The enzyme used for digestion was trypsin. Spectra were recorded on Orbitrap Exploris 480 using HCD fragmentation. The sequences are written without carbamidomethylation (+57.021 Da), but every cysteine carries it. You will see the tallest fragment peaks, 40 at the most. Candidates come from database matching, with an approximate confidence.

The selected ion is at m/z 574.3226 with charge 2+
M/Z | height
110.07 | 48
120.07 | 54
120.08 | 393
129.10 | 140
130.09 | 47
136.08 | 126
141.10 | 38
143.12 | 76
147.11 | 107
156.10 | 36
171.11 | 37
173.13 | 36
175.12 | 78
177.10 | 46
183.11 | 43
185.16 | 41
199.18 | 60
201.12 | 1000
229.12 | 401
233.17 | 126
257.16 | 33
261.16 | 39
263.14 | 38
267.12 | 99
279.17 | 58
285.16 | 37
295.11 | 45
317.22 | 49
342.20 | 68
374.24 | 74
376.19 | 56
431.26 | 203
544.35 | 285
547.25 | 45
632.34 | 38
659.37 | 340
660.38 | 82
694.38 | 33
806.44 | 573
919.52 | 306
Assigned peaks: 120.08 [Imm-F], 129.10 [y1-H2O], 130.09 [y1-NH3], 143.12 [int. IG-CO], 147.11 [y1], 171.11 [int. IG], 201.12 [a2], 229.12 [b2], 233.17 [int. IF-CO], 261.16 [int. IF], 285.16 [int. IGGG], 317.22 [y3], 342.20 [b3], 374.24 [y4], 376.19 [int. IFD], 431.26 [y5], 544.35 [y6], 659.37 [y7], 806.44 [y8], 919.52 [y9]
Best hit: DIIFDIGGGIK
ID confidence: 99%
Elemental formula: C53H86N12O16; Precursor error: +1.9 ppm; Backbone bonds with an ion: 8 of 10; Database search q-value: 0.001; Protein match: NADH-quinone oxidoreductase subunit NuoF (nuoF, A0A857DMI9); Location: 427-437; Neutral mass: 1146.631 Da; Stretches of unproven order: D1-I2, G9-I10